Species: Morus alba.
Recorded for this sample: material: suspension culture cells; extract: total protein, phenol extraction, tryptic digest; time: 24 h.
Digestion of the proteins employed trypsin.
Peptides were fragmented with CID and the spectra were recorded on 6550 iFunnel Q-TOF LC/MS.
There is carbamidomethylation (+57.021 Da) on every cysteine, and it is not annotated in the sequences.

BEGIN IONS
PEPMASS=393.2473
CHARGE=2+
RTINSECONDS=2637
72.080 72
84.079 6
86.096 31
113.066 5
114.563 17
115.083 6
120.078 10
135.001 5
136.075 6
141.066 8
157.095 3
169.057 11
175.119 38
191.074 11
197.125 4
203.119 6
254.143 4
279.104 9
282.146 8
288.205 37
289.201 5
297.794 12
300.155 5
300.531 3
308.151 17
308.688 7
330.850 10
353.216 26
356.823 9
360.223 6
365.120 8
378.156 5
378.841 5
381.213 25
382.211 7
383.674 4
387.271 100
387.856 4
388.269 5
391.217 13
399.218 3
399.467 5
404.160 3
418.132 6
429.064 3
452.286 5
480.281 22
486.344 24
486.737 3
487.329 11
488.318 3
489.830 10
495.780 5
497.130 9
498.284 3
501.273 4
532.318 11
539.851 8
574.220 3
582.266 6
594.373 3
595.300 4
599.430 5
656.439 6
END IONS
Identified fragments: 387.27 = y3 | 72.08 = imm(V) | 175.12 = y1 | 288.21 = y2 | 86.10 = imm(L/I) | 381.21 = b4-H2O | 486.34 = y4 | 480.28 = b5-H2O | 282.15 = b3-H2O | 656.44 = y6 | 599.43 = y5 | 300.16 = b3 | 399.22 = b4 | 498.28 = b5
Putative peptide: EGLVVLR [0.99]
Modified residues: none; Molecular formula: C35H64N10O10; Precursor mass error: -0.8 ppm; Matched intensity: 51%; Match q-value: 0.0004; From protein: ATP synthase protein MI25 (atp4, A0A411GRY6); Location: 178-184; Observed mass: 784.480 Da